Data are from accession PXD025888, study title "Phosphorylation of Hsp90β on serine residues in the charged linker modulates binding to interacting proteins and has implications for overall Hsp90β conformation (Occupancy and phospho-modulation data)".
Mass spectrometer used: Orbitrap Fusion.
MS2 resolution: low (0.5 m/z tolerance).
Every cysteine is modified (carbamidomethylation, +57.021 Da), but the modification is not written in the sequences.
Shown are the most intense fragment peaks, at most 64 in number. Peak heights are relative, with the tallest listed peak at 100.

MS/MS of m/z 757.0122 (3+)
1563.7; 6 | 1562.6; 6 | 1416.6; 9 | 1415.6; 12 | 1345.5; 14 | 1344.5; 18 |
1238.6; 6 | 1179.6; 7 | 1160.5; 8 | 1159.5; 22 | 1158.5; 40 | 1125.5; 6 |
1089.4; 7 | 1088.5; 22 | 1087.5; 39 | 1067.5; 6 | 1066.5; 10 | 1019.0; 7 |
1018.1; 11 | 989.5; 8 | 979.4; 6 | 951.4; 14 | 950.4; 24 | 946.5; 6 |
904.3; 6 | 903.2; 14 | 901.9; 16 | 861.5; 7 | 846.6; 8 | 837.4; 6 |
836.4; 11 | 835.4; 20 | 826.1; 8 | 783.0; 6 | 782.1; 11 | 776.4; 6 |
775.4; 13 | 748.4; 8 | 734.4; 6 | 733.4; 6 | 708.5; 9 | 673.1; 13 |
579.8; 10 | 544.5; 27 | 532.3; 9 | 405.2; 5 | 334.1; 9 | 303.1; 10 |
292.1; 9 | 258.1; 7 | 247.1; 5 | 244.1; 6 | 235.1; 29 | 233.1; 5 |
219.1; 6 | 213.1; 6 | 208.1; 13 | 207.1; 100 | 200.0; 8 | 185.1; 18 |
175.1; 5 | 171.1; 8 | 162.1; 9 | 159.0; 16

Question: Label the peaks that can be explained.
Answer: {"185.1": "y(1)", "532.3": "y(4)", "748.4": "y(6)", "835.4": "y(7)", "950.4": "y(8)", "1087.5": "y(9)", "544.5": "y(9)²⁺", "1158.5": "y(10)", "579.8": "y(10)²⁺", "1344.5": "y(11)", "673.1": "y(11)²⁺", "1415.6": "y(12)", "708.5": "y(12)²⁺", "1562.6": "y(13)", "782.1": "y(13)²⁺", "846.6": "y(14)²⁺", "989.5": "y(17)²⁺", "1018.1": "y(18)²⁺", "235.1": "b(2)", "292.1": "b(3)", "207.1": "a(2)", "901.9": "y(15)-NH3²⁺ or y(15)-H2O²⁺", "159.0": "immonium W", "951.4": "y(8) iso1", "1088.5": "y(9) iso1", "1159.5": "y(10) iso1", "1345.5": "y(11) iso1", "1416.6": "y(12) iso1", "1563.7": "y(13) iso1"}

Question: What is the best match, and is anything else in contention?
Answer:
1. SFGSAQEFAWAHDSSEYAIR(+10.01) (99%)

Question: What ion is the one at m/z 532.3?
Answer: That peak, m/z 532.3, is y(4): the last 4 residues (YAIR), charge 1+.